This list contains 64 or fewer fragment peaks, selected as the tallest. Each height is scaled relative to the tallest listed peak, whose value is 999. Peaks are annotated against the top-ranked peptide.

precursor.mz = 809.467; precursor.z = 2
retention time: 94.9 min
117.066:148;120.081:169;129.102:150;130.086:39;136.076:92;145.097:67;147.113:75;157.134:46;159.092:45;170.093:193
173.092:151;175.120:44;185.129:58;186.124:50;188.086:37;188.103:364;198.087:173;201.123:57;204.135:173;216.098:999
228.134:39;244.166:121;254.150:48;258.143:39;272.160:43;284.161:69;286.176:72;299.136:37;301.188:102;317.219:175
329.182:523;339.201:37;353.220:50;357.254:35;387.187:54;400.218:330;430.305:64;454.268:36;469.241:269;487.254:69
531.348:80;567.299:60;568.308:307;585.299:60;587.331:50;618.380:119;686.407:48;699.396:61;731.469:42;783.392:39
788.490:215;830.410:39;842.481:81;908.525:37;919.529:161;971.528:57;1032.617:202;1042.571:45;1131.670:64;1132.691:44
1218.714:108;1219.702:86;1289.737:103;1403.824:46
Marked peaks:
mz,ion
117.07,a1
129.10,y1-H2O
130.09,y1-NH3
147.11,y1
157.13,int. AL-CO
185.13,int. AL
186.12,y2-H2O
188.10,a2
198.09,b2-H2O
201.12,int. LS
204.14,y2
216.10,b2
254.15,int. LAS-H2O
258.14,int. ASV
272.16,int. LAS
301.19,a3
317.22,y3
329.18,b3
400.22,b4
430.31,y4
469.24,b5-H2O
487.25,b5
531.35,y5
568.31,b6-H2O
618.38,y6
699.40,b7
731.47,y7
788.49,y8
919.53,y9
1032.62,y10
1131.67,y11
1218.71,y12
1289.74,y13
Shortlist: {"[+57.0215]-SALASVIMGLSTILGK": "favoured"}
Neutral mass: 1616.919 Da

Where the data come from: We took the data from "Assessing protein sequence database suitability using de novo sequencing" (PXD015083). Sample conditions: organism: Leucoraja erinacea (little skate); material: ampullae of Lorenzini hydrogel; extract: tryptic digest, MCX solid phase extraction. The protein sample was treated with trypsin for digestion. The fragments were produced by HCD.